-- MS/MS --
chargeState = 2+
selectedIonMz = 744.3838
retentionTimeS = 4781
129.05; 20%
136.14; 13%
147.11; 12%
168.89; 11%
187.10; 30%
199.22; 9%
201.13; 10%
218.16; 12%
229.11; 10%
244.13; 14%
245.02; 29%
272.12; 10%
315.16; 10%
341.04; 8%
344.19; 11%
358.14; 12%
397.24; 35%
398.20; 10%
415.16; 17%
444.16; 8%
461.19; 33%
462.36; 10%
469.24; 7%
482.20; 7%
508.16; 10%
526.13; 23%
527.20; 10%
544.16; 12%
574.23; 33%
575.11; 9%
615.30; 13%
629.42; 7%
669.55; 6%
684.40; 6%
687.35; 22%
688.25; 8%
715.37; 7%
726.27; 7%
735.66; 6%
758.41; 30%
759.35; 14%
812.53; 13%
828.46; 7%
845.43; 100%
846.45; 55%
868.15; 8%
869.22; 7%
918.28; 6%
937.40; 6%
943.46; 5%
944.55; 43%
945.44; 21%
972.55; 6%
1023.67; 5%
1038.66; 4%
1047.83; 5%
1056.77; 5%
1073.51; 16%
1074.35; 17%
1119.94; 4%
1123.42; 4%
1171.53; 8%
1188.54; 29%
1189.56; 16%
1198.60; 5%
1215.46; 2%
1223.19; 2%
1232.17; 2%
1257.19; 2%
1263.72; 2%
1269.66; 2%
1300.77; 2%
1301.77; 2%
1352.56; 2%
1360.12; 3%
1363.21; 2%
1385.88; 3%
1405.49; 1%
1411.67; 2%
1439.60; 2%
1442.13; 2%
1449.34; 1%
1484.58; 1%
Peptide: EGLDEVSAIINEAK - high
Modifications: none
Calculated monoisotopic mass: 1486.7515 Da
Precursor mass error: +1.0 ppm
Intensity explained: 69%
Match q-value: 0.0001
Source protein: Cytoskeleton-associated protein 5-A isoform X1 (ckap5.L, A0A8J1MU74)
Protein's organism: Xenopus laevis
Stretches of unproven order: E1-G2, N11-E12
Fragment matches: 147.11 is y1 +K, 218.16 is y2 +A, 461.19 is y4 +NE, 574.23 is y5 +I, 687.35 is y6 +I, 758.41 is y7 +A, 845.43 is y8 +S, 944.55 is y9 +V, 1073.51 is y10 +E, 1188.54 is y11 +D, 187.10 is b2 +EG, 415.16 is b4 +LD, 544.16 is b5 +E, 129.05 is y1-H2O, 201.13 is y2-NH3, 444.16 is y4-NH3, 828.46 is y8-NH3, 1171.53 is y11-NH3, 168.89 is b2-H2O, 397.24 is b4-H2O, 526.13 is b5-H2O, 1123.42 is b11-H2O, 272.12 is a3, 615.30 is a6, 398.20 is b4-H2O isotope, 462.36 is y4 isotope, 527.20 is b5-H2O isotope, 575.11 is y5 isotope, 688.25 is y6 isotope, 759.35 is y7 isotope, 846.45 is y8 isotope, 945.44 is y9 isotope, 1189.56 is y11 isotope

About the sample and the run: The sample comes from Xenopus laevis. Cleavage enzyme: trypsin. How were the spectra acquired? On Orbitrap Fusion, using HCD. Fragment tolerance: 0.5 m/z.